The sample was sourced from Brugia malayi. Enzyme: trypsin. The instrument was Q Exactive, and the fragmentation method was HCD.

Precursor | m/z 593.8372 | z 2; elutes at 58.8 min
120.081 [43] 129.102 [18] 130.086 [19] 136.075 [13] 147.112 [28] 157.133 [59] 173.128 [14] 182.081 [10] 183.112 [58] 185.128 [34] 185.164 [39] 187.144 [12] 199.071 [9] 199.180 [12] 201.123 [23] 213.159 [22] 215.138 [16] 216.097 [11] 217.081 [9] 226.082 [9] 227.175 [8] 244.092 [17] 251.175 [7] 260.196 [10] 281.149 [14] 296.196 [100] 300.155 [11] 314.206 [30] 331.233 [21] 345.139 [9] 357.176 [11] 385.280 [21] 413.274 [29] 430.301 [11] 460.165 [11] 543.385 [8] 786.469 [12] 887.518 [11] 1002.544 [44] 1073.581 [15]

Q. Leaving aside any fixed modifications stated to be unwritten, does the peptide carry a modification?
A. Negative.

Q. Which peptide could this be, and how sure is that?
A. LADTNELVAIK 0.99

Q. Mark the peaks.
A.
y1-H2O 129.102
y1-NH3 130.086
y1 147.112
a2 157.133
b2 185.128
y2 260.196
b3 300.155
y3-NH3 314.206
y3 331.233
int(TNE) 345.139
int(NEL) 357.176
y4-NH3 413.274
y4 430.301
int(DTNE) 460.165
y5 543.385
y7 786.469
y8 887.518
y9 1002.544
y10 1073.581

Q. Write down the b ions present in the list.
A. b2 and b3.

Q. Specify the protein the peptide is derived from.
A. Glycogen synthase kinase-3 (Bm6312, A0A0J9XLW3), residues 52 to 62.

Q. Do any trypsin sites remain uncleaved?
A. No missed cleavages.